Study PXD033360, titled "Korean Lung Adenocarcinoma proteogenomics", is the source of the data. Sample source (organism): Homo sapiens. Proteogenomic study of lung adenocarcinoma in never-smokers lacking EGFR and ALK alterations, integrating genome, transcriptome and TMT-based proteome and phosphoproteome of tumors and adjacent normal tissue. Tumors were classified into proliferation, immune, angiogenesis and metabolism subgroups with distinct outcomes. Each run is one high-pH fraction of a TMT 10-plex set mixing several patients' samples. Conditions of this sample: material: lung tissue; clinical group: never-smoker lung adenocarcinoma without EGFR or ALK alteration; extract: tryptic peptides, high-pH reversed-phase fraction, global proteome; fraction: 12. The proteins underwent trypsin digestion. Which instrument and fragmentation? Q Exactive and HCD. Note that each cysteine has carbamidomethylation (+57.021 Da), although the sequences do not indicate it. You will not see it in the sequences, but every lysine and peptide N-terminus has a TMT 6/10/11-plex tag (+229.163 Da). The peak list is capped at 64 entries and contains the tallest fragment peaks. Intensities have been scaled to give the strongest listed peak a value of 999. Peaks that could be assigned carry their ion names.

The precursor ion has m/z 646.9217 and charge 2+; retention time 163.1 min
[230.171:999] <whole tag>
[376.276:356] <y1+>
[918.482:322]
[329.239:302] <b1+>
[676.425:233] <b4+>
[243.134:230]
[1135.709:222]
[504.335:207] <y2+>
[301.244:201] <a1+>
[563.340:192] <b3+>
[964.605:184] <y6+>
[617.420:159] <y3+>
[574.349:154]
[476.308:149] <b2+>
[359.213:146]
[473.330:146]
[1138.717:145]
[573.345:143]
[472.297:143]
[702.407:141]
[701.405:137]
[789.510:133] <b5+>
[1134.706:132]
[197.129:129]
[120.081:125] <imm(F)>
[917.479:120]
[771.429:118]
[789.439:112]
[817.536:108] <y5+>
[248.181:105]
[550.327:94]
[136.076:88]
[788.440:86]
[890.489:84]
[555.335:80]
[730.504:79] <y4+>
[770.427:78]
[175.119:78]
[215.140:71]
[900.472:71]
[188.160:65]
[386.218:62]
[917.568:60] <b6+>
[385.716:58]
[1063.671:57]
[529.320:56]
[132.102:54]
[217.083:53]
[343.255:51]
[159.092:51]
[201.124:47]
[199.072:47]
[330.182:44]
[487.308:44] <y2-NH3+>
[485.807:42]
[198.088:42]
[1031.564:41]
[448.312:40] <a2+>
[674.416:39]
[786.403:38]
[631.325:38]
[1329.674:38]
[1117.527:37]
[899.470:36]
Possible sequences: {"VFSLLQK": "almost certain, 99%"}
Modified residues: only the fixed ones
Molecular formula: C56[13C]8H107N11[15N]2O14
Precursor mass error: +1.5 ppm
Protein match: HEAT repeat-containing protein 1 (HEATR1, Q9H583)
Residues: 729-735
Taxon: Homo sapiens
Neutral mass: 1291.829 Da
Order not shown by the fragments: none